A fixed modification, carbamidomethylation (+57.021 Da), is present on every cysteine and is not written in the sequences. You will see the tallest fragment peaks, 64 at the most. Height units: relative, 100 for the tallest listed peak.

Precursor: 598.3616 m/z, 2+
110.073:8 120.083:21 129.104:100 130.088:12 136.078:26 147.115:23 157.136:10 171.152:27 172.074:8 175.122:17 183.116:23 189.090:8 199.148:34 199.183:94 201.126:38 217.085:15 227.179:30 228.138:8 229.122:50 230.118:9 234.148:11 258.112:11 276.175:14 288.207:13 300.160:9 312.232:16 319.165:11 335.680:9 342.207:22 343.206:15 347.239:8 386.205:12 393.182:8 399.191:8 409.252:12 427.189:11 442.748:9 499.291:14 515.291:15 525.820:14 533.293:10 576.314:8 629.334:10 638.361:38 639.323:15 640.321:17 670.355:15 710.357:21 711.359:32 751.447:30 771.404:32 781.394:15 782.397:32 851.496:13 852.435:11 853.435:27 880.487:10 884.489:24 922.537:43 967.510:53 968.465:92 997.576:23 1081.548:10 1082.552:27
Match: VVIITHLMNR
How sure: 99%
Modifications: none | Elemental formula: C53H94N16O13S | Theoretical neutral mass: 1194.6907 Da | Precursor mass error: +15.0 ppm | Intensity explained: 18% | Bond coverage: 6 of 9 | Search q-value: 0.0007 | Neutral mass: 1194.709 Da
Assignments:
110.07,imm(H)
171.15,a2
175.12,y1
199.15,b2
312.23,b3
335.68,y5^2
386.21,y6^2
442.75,y7^2
499.29,y8^2
533.29,y4
670.36,y5
771.40,y6
884.49,y7
997.58,y8
Further peaks fit a co-eluting peptide: LDSEITQYVK, charge 2, m/z 598.32; its peaks: y1 147.12, b2 229.12, y3 409.25, y5 638.36, y6 751.45, y7 880.49, y9 1082.55

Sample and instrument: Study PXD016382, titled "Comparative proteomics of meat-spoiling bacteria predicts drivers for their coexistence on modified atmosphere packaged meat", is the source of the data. Conditions of this sample: material: bacterial cells; medium: meat simulation medium; time: exponential growth phase. The protease here was trypsin. Which instrument and fragmentation? Q Exactive HF-X and HCD.